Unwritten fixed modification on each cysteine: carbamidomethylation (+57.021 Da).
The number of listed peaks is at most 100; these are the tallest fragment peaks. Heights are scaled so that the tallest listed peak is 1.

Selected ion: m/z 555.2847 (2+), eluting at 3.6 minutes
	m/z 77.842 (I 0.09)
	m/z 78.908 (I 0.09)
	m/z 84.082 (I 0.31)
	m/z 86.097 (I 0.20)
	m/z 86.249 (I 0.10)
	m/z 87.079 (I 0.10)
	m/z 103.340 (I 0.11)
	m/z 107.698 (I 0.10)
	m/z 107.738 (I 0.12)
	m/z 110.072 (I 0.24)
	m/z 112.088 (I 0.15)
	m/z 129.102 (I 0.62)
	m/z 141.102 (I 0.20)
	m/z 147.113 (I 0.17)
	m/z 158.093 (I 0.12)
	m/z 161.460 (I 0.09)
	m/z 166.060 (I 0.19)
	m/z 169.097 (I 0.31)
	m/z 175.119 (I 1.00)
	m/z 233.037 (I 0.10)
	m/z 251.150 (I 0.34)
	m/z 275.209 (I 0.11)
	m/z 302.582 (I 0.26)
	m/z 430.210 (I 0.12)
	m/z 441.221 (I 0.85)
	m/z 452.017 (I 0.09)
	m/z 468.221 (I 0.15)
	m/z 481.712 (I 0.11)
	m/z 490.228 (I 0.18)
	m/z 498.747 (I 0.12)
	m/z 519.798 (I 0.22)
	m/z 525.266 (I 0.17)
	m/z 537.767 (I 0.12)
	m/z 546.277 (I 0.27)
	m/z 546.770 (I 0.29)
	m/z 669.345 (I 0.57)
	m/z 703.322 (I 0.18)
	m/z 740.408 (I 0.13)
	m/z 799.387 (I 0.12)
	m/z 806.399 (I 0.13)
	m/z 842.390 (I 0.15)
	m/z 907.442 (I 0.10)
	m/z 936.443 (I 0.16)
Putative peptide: IHRFDHER
Confidence: almost certain, 99%
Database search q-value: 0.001 | Species: Aspergillus brasiliensis | Measured neutral mass: 1108.555 Da | Residues whose order the peaks leave open: F4-D5
Peak labels: 175.12 (y1+), 441.22 (y3+), 669.35 (b5+), 251.15 (b2+), 546.77 (precursor-NH3++), 546.28 (precursor-H2O++), 110.07 (immonium H), 86.10 (immonium L/I), 490.23 (y7-NH3++), 703.32 (y5+), 468.22 (b7++), 112.09 (immonium R-NH3), 842.39 (y6-NH3+), 806.40 (b6+), 158.09 (y1-NH3+), 498.75 (y7++), 430.21 (y6++)

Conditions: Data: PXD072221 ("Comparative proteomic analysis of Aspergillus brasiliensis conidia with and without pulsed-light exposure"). Sample species: Aspergillus brasiliensis CBS 101740. Enzyme used for proteolysis: trypsin. Instrument of acquisition: Q Exactive HF.